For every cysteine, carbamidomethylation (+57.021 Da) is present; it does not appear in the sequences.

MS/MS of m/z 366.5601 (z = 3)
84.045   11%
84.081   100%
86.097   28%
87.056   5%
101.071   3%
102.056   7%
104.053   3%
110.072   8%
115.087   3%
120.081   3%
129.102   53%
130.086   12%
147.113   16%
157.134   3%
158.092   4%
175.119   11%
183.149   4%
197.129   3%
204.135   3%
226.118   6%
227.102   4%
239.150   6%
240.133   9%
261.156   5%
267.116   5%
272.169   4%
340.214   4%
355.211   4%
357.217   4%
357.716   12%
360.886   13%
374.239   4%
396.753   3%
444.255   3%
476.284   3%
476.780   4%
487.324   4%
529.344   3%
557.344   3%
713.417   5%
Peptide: KQKPELLNK, probability 0.99
Precursor error: -1.8 ppm | Bond coverage: 5 of 8 | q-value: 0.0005 | Measured neutral mass: 1096.658 Da | Stretches of unproven order: K1-K3, P4-E5
Peak assignments: 147.113 y1+; 261.156 y2+; 374.239 y3+; 487.324 y4+; 713.417 y6+; 357.217 y6++; 476.284 b8++; 129.102 y1-H2O+; 130.086 y1-NH3+; 476.780 y8-NH3++; 239.150 b2-H2O+; 240.133 b2-NH3+; 120.081 b2-H2O++; 360.886 p-NH3+++; 84.045 imm E-H2O; 84.081 imm K-NH3; 86.097 imm L/I; 87.056 imm N; 101.071 imm Q; 102.056 imm E

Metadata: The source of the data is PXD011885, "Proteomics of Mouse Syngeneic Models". Sampled organism(s): Mus musculus. Experimental condition: strain: 4T1; tumor type: breast cancer; extract: membrane-enriched fraction. Proteolysis was carried out with trypsin. Mass spectrometer: Q Exactive. Fragmentation method: HCD.